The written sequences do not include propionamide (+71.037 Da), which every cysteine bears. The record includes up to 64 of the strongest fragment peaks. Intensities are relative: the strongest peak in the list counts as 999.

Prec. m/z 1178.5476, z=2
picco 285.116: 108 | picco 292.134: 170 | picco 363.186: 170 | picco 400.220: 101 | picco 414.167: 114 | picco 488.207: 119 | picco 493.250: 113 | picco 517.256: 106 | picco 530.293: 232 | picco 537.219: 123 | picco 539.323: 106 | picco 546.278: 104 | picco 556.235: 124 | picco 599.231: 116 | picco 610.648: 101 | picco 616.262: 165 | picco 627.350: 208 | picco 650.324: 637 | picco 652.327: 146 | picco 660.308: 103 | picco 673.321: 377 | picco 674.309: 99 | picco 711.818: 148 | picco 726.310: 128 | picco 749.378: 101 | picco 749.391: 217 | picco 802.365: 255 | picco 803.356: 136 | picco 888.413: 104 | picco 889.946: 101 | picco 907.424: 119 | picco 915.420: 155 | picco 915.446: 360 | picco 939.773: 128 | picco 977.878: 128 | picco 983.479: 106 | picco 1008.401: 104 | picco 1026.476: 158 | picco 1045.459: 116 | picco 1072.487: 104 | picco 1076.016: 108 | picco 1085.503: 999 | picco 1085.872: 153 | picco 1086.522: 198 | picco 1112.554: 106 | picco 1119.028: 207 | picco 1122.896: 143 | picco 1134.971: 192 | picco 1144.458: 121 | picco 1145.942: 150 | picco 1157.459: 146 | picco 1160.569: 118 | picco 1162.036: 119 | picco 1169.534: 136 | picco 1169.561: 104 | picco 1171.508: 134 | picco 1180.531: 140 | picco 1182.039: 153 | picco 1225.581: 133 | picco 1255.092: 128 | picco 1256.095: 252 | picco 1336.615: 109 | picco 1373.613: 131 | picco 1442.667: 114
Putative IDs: {"VSPSSSQEISENQYAVICSEK": "moderate"}
Neutral mass: 2355.081 Da
Assigned peaks: y19^2 (1085.503); y5 (650.324); b7 (673.321); b9 (915.446); b8 (802.365); y6 (749.391); y3 (363.186); int. PSSSQE (616.262); parent-H2O^2 (1169.534); y10 (1225.581); b13 (1373.613); y11-H2O (1336.615); y8 (983.479)

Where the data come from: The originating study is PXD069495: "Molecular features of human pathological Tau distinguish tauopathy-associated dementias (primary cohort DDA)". The biological source of the sample is Homo sapiens. Sample details: material: cerebral cortex; clinical group: Alzheimer disease; extract: sarkosyl-insoluble fraction. The enzyme used for digestion was trypsin. The mass spectrometer used for acquisition was timsTOF Pro.